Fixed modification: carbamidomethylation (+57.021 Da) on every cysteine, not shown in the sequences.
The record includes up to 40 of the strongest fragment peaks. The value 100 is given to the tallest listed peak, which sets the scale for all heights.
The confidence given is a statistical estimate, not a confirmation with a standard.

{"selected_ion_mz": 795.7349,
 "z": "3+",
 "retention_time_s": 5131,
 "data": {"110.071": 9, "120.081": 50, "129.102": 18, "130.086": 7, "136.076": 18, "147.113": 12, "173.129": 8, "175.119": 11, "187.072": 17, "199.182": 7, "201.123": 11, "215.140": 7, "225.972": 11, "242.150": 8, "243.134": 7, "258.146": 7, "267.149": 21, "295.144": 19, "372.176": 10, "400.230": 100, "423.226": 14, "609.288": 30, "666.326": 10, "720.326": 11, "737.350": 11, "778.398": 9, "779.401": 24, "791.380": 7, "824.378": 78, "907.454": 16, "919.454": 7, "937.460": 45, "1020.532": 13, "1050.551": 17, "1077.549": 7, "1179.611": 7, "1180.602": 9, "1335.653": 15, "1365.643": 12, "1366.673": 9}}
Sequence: FFLEEIQLGEELLSQGEFEK (high, 99%)
Mass error: +1.7 ppm
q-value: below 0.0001
Neutral mass: 2384.183 Da
Order not fixed by the main ion series: L3-E5, G16-E17, F18-E19
Ion assignments: 147.113 (y1+), 423.226 (y3+), 609.288 (y5+), 737.350 (y6+), 824.378 (y7+), 937.460 (y8+), 1050.551 (y9+), 1179.611 (y10+), 1365.643 (y12+), 295.144 (b2+), 666.326 (b5+), 779.401 (b6+), 907.454 (b7+), 1020.532 (b8+), 1077.549 (b9+), 1335.653 (b11+), 129.102 (y1-H2O+), 130.086 (y1-NH3+), 258.146 (y2-H2O+), 720.326 (y6-NH3+), 919.454 (y8-H2O+), 267.149 (a2+), 173.129 (internal-LS-CO), 187.072 (internal-GE), 201.123 (internal-LS), 215.140 (internal-LE-CO), 242.150 (internal-IQ), 243.134 (internal-LE), 372.176 (internal-LEE), 120.081 (immonium F)

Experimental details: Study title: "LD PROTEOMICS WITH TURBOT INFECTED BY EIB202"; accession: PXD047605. Origin (species): Scophthalmus maximus. Recorded for this sample: material: liver lipid droplets; time: 48 hours post-injection; treatment: PBS injection (control). Proteolysis: trypsin. Spectra were acquired by HCD fragmentation; the instrument was Q Exactive HF.